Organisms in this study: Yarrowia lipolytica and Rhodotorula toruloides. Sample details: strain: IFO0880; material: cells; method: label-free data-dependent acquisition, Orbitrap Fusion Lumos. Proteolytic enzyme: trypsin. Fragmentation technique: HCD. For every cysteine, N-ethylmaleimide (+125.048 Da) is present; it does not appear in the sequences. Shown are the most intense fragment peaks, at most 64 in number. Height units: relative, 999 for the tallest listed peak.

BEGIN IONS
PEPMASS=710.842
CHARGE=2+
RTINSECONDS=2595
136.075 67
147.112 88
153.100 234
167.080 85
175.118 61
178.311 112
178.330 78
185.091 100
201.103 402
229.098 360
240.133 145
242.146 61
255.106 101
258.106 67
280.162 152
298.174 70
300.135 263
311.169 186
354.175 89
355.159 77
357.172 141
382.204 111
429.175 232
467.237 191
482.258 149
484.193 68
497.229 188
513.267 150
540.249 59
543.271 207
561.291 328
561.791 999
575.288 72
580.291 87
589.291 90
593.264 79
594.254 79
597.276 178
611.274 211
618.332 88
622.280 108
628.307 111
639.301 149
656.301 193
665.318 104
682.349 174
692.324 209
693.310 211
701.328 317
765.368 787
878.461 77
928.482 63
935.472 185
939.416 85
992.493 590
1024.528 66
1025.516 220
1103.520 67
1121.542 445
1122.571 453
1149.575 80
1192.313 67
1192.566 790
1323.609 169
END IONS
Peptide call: PMAEGGLPADYTAK
Posterior probability: 0.99
Mods: none | Elemental formula: C62H97N15O21S | Monoisotopic mass: 1419.6704 Da | Intensity explained: 45% | Backbone bonds with an ion: 10 of 13
Identified fragments: imm Y (136.08), y1 (147.11), a2 (201.10), b2 (229.10), int(AEG) (258.11), b3 (300.14), int(EGGL) (357.17), b4 (429.18), y4 (482.26), y5 (597.28), a7 (628.31), b7 (656.30), y7 (765.37), y8 (878.46), y9 (935.47), b10 (939.42), y10 (992.49), y11-H2O (1103.52), y11 (1121.54), y12 (1192.57), y13 (1323.61)